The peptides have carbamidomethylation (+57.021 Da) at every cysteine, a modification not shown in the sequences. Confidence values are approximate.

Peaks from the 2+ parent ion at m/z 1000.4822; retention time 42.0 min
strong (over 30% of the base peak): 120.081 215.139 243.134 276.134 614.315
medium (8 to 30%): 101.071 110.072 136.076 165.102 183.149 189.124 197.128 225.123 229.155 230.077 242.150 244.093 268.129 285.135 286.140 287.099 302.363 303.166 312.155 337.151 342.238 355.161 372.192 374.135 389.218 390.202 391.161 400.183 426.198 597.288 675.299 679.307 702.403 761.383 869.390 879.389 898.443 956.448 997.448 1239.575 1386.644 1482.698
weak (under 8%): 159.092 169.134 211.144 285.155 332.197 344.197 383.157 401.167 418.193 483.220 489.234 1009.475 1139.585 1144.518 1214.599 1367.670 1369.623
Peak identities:
  101.071 imm Q
  110.072 imm H
  120.081 imm F
  169.134 internal PV-CO
  189.124 y2
  197.128 internal PV
  215.139 a2
  225.123 b2-H2O
  230.077 internal DN
  242.150 internal LQ
  243.134 b2
  244.093 internal QD
  276.134 internal FQ
  285.135 internal HF
  285.155 y3-H2O
  286.140 y3-NH3
  287.099 internal DNG
  303.166 y3
  312.155 internal PVD
  344.197 internal FPV
  372.192 b3-H2O
  389.218 internal LFQ
  390.202 b3
  391.161 internal FQD
  400.183 y4-H2O
  401.167 y4-NH3
  418.193 y4
  426.198 internal PVDN
  483.220 internal PVDNG
  597.288 y6-NH3
  614.315 y6
  761.383 y7
  898.443 y8
  956.448 b8-H2O
  1009.475 y9-NH3
  1139.585 y10
  1239.575 b10
  1367.670 y12
  1369.623 b11-NH3
  1386.644 b11
  1482.698 y13
Putative IDs:
  ELFQDNNLQHFPVDNGL - 99%
Modifications: none
Molecular formula: C89H130N24O29
Theoretical neutral mass: 1998.9436 Da
Intensity explained: 74%
Backbone bonds with an ion: 11 of 16
Measured neutral mass: 1998.950 Da

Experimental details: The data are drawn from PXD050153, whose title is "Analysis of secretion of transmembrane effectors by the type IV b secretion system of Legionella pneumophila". Species of origin: Legionella pneumophila. The peptides come from proteins digested with trypsin. Instrument used: Q Exactive. Fragmentation used: HCD.